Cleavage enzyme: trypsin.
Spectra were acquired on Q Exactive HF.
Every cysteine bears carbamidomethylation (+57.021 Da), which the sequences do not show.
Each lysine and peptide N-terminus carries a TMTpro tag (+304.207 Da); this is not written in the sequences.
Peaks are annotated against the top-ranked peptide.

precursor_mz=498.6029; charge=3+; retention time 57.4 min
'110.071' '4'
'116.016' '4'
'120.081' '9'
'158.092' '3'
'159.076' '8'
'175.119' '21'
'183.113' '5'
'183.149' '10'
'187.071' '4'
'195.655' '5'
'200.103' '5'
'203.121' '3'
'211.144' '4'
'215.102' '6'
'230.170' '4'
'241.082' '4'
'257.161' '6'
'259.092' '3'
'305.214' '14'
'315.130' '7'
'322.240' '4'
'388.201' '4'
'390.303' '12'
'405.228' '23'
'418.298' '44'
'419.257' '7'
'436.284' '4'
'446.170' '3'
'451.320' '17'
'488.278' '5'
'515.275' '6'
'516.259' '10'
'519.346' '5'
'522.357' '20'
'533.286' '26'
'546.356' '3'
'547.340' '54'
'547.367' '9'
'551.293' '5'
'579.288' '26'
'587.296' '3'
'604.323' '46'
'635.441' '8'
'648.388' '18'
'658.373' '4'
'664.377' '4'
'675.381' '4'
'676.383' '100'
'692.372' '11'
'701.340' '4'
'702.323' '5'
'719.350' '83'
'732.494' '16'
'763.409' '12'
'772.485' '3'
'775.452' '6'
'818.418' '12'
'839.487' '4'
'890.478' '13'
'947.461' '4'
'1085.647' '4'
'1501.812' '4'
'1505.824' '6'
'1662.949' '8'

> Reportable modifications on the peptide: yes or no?
The answer is no.

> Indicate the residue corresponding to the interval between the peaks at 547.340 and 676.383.
Taking the difference yields 129.043, in agreement with glutamate (E), residue mass 129.043.

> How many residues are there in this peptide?
Number of residues: 10.

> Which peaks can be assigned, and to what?
y1-NH3 = 158.092 | internal DA-CO = 159.076 | y1 = 175.119 | internal DA = 187.071 | internal AQ = 200.103 | internal VD = 215.102 | internal EE-H2O = 241.082 | y2-NH3 = 257.161 | internal EE = 259.092 | tag ion = 305.214 | internal DAQ = 315.130 | y3-NH3 = 388.201 | a1 = 390.303 | y3 = 405.228 | b1 = 418.298 | internal DAQM = 446.170 | y4-H2O = 515.275 | y4-NH3 = 516.259 | a2 = 519.346 | y4 = 533.286 | b2 = 547.340 | y5-NH3 = 587.296 | y5 = 604.323 | a3 = 648.388 | b3-H2O = 658.373 | b3 = 676.383 | y6-H2O = 701.340 | y6-NH3 = 702.323 | y6 = 719.350 | b4 = 775.452 | y7 = 818.418 | b5 = 890.478 | y8 = 947.461

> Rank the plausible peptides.
IEEVDAQMVR, very strong, 99%

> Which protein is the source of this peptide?
Cytochrome b-c1 complex subunit 1, mitochondrial (Uqcrc1, Q68FY0), residues 433 to 442.